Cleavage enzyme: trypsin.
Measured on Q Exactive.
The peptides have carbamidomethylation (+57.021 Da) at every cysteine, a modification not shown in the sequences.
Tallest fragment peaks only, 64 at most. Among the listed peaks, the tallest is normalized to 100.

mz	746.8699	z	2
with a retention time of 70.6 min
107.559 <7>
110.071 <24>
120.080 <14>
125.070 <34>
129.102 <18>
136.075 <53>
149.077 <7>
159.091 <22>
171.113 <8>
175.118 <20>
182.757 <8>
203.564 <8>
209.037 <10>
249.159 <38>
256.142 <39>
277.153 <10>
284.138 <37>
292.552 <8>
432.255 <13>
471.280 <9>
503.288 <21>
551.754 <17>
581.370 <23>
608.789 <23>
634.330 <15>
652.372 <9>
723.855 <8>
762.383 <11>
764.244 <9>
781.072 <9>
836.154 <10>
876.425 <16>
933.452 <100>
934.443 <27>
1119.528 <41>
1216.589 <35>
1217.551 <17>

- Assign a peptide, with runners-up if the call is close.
  IYPWGNQMAGLSR (99%)

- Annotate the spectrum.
  y1 175.118; y4 432.255; y5 503.288; y6 634.330; y7 762.383; y8 876.425; y9 933.452; y10 1119.528; y11 1216.589; y11^2+ 608.789; b2 277.153; y10-17^2+ 551.754; a2 249.159; internal-GL 171.113; internal-PW-28 256.142; internal-PW 284.138; Y immonium 136.075; W immonium 159.091

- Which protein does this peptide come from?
  Sulfatase-modifying factor enzyme-like domain-containing protein (NITMOv2_4541, A0A0K2GJ04), residues 168 to 180.

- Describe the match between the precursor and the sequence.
  The m/z should be 746.8719 in theory, so the error is -2.7 ppm.